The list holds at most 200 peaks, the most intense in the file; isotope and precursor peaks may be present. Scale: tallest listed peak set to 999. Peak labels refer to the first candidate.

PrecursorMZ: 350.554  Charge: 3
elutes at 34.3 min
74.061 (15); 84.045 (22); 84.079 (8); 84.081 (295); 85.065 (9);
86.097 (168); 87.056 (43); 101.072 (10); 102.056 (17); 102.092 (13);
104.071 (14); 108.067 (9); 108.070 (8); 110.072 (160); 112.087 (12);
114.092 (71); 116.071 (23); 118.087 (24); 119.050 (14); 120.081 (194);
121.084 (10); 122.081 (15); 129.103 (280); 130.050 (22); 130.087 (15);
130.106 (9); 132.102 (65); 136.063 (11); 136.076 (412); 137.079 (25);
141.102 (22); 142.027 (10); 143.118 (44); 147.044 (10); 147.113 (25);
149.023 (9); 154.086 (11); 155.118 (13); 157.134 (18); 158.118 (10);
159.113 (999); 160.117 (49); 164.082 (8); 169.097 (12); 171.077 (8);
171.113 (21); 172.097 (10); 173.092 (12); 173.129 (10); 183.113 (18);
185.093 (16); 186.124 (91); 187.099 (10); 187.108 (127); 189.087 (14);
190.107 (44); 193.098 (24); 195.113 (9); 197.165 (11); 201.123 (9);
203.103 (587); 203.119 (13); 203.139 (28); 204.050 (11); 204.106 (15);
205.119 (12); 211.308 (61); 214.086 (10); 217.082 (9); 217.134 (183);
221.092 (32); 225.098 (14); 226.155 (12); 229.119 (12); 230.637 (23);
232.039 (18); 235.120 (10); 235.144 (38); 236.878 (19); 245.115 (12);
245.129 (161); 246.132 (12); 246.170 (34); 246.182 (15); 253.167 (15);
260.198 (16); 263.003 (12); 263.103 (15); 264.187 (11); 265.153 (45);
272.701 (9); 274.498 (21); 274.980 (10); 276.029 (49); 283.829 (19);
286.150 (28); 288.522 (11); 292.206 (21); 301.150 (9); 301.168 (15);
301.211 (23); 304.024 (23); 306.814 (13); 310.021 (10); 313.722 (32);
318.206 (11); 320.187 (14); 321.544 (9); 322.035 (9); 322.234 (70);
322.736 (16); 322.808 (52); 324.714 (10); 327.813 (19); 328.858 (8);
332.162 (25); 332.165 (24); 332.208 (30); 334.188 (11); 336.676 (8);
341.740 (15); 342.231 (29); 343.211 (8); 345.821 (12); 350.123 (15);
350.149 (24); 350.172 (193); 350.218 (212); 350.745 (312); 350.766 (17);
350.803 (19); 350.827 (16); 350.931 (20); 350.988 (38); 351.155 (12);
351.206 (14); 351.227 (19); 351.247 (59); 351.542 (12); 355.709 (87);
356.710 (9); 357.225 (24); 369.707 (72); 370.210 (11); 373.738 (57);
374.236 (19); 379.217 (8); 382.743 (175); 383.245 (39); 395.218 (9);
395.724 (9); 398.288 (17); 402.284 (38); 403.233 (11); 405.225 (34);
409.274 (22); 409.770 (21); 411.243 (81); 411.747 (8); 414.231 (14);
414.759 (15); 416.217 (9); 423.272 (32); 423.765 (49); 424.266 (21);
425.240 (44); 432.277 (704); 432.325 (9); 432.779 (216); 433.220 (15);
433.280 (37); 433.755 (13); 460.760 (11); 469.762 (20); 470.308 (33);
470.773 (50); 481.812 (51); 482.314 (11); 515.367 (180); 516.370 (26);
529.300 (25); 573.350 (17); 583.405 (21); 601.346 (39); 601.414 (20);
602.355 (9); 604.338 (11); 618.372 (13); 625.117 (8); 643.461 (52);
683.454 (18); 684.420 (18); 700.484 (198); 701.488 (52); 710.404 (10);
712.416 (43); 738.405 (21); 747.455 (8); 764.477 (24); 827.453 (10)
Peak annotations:
ion	m/z
y1	118.087
y2	246.182
y3	402.284
y4	515.367
y5	643.461
y5 2+	322.234
y6	700.484
y7 2+	432.277
y7 3+	288.522
y8 2+	481.812
y8 3+	321.544
b2	187.108
y5-NH3 2+	313.722
y6-NH3	683.454
y6-NH3 2+	342.231
y7-NH3 2+	423.765
b2-H2O	169.097
b3-H2O	332.162
a2	159.113
int GK	186.124
int YG-CO	193.098
int YG	221.092
int KLR	398.288
immonium K-NH3	84.081
immonium L/I	86.097
immonium R-NH3	112.087
immonium Y	136.076
immonium Y isotope	137.079
a2 isotope	160.117
y5 2+ isotope	322.736
y7-NH3 2+ isotope	424.266
y7 2+ isotope	432.779
y7 2+ 2nd isotope	433.280
y8 2+ isotope	482.314
y4 isotope	516.370
y6 isotope	701.488
Top candidate: SVYGKLRKV
Confidence: 99%
Modified residues: none; Calculated mass: 1048.6393 Da; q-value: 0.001; Taxon: Homo sapiens; Precursor neutral mass: 1048.640 Da; Residues the ladder does not order: none

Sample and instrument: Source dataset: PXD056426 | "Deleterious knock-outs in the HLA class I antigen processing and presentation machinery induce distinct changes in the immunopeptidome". Derived from Homo sapiens. HLA-I complexes immunoprecipitated with cross-linked W6/32 antibody from 10^8 cells, C18 desalting, iRT spike-in; Easy-nLC 1200 with 450 mm C18 column, 120 min gradient, Q Exactive HF-X, DDA Top20 and DIA. The sample: strain: HAP1; material: cultured cells; extract: HLA class I immunopeptides (W6/32 immunoprecipitation). Peptides analyzed as is, no protease digest. MS2 fragmentation method: HCD.